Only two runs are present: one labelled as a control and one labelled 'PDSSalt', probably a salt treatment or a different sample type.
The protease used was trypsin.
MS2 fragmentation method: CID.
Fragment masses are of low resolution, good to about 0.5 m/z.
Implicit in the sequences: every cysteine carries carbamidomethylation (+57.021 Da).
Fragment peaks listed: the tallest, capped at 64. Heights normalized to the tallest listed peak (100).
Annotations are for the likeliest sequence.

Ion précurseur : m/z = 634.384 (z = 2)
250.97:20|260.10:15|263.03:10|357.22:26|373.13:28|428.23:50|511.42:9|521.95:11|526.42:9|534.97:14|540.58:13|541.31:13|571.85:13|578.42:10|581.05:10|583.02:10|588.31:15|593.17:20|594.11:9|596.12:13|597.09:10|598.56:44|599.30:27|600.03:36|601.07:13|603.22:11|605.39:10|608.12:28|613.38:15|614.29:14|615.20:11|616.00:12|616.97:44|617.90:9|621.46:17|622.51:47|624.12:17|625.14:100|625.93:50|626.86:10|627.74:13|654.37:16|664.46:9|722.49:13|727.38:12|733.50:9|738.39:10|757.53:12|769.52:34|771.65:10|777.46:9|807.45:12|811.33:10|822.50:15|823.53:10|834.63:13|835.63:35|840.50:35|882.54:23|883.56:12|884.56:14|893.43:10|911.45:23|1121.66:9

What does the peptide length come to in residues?
The peptide is 12 residues long.

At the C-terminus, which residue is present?
Lysine [K].

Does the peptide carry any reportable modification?
No, none to report.

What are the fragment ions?
260.10 y2
357.22 y3
428.23 y4
541.31 y5
654.37 y6
769.52 y7
882.54 y8
727.38 b7
840.50 b8
911.45 b9
1121.66 b11
822.50 b8-H2O
893.43 b9-H2O
625.14 prec-H2O 2+
823.53 b8-H2O iso1
883.56 y8 iso1

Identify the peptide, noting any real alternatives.
LGSQLDILAPIK 99%

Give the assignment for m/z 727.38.
The peak at m/z 727.38 belongs to b7, i.e. the first 7 residues (LGSQLDI), charge 1+.

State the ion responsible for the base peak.
m/z 625.14: prec-H2O 2+, the whole peptide after loss of water.

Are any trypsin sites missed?
Zero.